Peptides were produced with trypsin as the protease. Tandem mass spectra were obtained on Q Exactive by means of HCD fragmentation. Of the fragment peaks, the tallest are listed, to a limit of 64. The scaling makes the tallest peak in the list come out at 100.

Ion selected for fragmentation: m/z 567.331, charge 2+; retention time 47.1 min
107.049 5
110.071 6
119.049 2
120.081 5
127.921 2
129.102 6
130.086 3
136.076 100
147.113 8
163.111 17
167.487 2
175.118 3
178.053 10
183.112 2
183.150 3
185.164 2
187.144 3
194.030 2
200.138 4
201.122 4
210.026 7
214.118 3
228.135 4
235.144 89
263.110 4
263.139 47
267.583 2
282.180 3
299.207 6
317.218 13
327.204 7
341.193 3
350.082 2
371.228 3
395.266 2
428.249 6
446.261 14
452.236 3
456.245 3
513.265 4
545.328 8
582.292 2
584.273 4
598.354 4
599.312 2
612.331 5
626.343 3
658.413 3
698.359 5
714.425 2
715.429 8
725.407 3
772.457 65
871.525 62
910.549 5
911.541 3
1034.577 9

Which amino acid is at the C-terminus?
Residue: lysine (K).

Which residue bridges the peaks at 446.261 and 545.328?
Gap of 99.067 observed, consistent with residue mass 99.068 for valine (V).

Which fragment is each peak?
m/z 129.102: y1-H2O
m/z 130.086: y1-NH3
m/z 136.076: immonium Y
m/z 147.113: y1
m/z 214.118: int VGG
m/z 228.135: int GGL
m/z 235.144: a2
m/z 263.139: b2
m/z 299.207: y3-H2O
m/z 317.218: y3
m/z 327.204: int VGGL
m/z 428.249: y4-H2O
m/z 446.261: y4
m/z 545.328: y5
m/z 658.413: y6
m/z 715.429: y7
m/z 772.457: y8
m/z 871.525: y9
m/z 1034.577: y10

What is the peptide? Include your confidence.
VYVGGLVEGIK (prob. 99%)

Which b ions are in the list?
b2.

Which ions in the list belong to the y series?
y1, y3, y4, y5, y6, y7, y8, y9 and y10.

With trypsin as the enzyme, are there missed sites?
No missed sites.

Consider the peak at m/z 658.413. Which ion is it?
Ion: y6. m/z: 658.413. Corresponds to the last 6 residues (LVEGIK), charge 1+.